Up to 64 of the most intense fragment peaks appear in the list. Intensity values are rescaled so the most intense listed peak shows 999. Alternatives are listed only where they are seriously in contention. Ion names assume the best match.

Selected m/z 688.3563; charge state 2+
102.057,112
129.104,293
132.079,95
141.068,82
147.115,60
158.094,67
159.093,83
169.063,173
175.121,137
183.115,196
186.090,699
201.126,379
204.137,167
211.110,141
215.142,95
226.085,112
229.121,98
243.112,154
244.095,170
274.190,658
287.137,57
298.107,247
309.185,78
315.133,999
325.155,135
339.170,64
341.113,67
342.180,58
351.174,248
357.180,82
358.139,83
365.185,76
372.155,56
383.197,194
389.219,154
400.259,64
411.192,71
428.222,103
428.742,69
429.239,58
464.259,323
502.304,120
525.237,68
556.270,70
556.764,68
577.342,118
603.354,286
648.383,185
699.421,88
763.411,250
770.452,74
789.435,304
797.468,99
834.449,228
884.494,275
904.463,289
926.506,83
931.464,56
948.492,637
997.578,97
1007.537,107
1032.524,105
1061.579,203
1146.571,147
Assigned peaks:
147.115 → y1
204.137 → y2
351.174 → y3
464.259 → y4
577.342 → y5
648.383 → y6
763.411 → y7
834.449 → y8
948.492 → y9
1061.579 → y10
186.090 → b2
315.133 → b3
428.222 → b4
129.104 → y1-H2O
400.259 → y4-CH4SO
770.452 → y8-CH4SO
884.494 → y9-CH4SO
931.464 → y9-NH3
997.578 → y10-CH4SO
169.063 → b2-NH3
298.107 → b3-NH3
411.192 → b4-NH3
525.237 → b5-NH3
1007.537 → b10-H2O
158.094 → a2
287.137 → a3
226.085 → internal NE-H2O
244.095 → internal NE
339.170 → internal NEI-H2O
357.180 → internal NEI
372.155 → internal NADA
102.057 → immonium E
Top hit: ANEINADAILM[Oxidation]GK
Probability: 0.99
PTMs: oxidation on M11
Molecular formula: C57H98N16O21S
Intensity explained: 58%
Backbone bonds with an ion: 11 of 12
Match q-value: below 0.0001
Stretches of unproven order: A1-N2
Apparently also in the isolation window: EVNQDWTLDVR, charge 2, m/z 687.84; its peaks: y1 175.121, b2 229.121, y2 274.190, y3 389.219, y4 502.304, y5 603.354, y6 789.435, y7 904.463, y8 1032.524, y9 1146.571

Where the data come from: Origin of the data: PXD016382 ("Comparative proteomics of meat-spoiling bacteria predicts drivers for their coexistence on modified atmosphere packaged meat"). Sample conditions: material: bacterial cells; medium: meat simulation medium; time: exponential growth phase. Digestion: trypsin. Acquisition details: instrument Q Exactive HF-X, fragmentation HCD.